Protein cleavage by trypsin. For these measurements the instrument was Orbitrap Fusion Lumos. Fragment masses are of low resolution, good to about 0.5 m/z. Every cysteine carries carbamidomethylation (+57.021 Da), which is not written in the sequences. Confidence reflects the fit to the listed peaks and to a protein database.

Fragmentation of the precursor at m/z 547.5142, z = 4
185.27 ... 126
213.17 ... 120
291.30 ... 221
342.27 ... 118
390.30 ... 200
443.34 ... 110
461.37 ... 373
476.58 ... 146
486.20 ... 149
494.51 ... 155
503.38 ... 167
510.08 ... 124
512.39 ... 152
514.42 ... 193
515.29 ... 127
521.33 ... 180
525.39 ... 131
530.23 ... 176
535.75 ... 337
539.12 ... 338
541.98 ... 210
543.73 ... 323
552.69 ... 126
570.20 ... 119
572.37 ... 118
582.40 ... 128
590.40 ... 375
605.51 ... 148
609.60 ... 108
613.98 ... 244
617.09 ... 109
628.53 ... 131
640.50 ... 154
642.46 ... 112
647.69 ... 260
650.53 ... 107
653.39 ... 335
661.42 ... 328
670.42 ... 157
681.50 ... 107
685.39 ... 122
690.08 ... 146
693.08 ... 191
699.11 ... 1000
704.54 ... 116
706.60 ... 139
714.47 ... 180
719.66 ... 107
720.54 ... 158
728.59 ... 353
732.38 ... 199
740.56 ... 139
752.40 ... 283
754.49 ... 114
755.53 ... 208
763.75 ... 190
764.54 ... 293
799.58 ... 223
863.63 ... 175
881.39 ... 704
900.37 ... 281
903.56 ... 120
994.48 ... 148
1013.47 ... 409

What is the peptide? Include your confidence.
SCLTHDGEIKNEAAAEAVKGS (confidence 99%)

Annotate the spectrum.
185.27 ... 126 unassigned
213.17 ... 120 unassigned
291.30 ... 221 y3
342.27 ... 118 unassigned
390.30 ... 200 y4
443.34 ... 110 y5-H2O
461.37 ... 373 y5
476.58 ... 146 unassigned
486.20 ... 149 unassigned
494.51 ... 155 unassigned
503.38 ... 167 unassigned
510.08 ... 124 unassigned
512.39 ... 152 unassigned
514.42 ... 193 unassigned
515.29 ... 127 unassigned
521.33 ... 180 unassigned
525.39 ... 131 unassigned
530.23 ... 176 unassigned
535.75 ... 337 unassigned
539.12 ... 338 unassigned
541.98 ... 210 unassigned
543.73 ... 323 unassigned
552.69 ... 126 unassigned
570.20 ... 119 unassigned
572.37 ... 118 y6-H2O
582.40 ... 128 unassigned
590.40 ... 375 y6
605.51 ... 148 unassigned
609.60 ... 108 unassigned
613.98 ... 244 unassigned
617.09 ... 109 unassigned
628.53 ... 131 b11^2
640.50 ... 154 unassigned
642.46 ... 112 unassigned
647.69 ... 260 unassigned
650.53 ... 107 unassigned
653.39 ... 335 unassigned
661.42 ... 328 y7
670.42 ... 157 unassigned
681.50 ... 107 unassigned
685.39 ... 122 unassigned
690.08 ... 146 unassigned
693.08 ... 191 b12^2
699.11 ... 1000 unassigned
704.54 ... 116 unassigned
706.60 ... 139 unassigned
714.47 ... 180 y8-H2O or b6
719.66 ... 107 unassigned
720.54 ... 158 unassigned
728.59 ... 353 b13^2
732.38 ... 199 y8
740.56 ... 139 unassigned
752.40 ... 283 unassigned
754.49 ... 114 unassigned
755.53 ... 208 unassigned
763.75 ... 190 unassigned
764.54 ... 293 unassigned
799.58 ... 223 b15^2
863.63 ... 175 y17^2
881.39 ... 704 unassigned
900.37 ... 281 b8
903.56 ... 120 unassigned
994.48 ... 148 unassigned
1013.47 ... 409 b9